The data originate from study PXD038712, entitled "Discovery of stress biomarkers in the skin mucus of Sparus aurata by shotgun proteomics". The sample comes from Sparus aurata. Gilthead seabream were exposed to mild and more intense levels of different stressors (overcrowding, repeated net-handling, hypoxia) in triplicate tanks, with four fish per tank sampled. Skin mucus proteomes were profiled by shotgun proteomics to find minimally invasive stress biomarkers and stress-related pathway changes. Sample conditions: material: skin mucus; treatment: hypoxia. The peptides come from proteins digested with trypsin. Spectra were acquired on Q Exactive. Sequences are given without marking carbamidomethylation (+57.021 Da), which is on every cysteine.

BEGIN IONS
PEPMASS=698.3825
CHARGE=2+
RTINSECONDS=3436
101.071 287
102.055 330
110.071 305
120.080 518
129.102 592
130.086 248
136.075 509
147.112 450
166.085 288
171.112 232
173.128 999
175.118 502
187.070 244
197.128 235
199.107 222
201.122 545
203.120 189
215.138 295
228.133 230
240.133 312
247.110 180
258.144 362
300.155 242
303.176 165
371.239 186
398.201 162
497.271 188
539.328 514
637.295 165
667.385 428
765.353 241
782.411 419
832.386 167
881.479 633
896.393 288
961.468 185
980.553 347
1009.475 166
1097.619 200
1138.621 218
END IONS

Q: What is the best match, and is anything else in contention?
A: GSLGTVVDQPAPVR
Probability correct: 99%

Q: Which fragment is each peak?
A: {"101.071": "imm(Q)", "175.118": "y1", "240.133": "b3-H2O", "258.144": "b3", "371.239": "y3", "398.201": "b5-H2O", "497.271": "b6-H2O", "539.328": "y5", "667.385": "y6", "782.411": "y7", "881.479": "y8", "980.553": "y9", "1138.621": "y11"}